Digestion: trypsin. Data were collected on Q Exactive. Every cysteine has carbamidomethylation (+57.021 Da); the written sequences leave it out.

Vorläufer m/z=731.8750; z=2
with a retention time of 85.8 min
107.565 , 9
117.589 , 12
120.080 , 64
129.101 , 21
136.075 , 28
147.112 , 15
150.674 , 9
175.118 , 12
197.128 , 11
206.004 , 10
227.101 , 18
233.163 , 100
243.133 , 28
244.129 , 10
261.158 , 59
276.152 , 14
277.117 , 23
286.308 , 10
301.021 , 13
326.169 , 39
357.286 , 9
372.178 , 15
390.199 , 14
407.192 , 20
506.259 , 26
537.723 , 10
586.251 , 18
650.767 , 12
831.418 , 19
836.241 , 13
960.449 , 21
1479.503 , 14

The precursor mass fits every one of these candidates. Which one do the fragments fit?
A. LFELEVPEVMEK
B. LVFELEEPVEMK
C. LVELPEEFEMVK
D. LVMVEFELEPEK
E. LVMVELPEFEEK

A, namely LFELEVPEVMEK.

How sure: confident, 99%
Ion assignments: y_1 147.112, y_2 276.152, y_3 407.192, y_4 506.259, y_7 831.418, b_2 261.158, b_3 390.199, y_1-H2O 129.101, a_2 233.163, internal-VP 197.128, internal-PE 227.101, internal-EL 243.133, internal-FE 277.117, internal-EVP 326.169, internal-PEVME 586.251, immonium F 120.080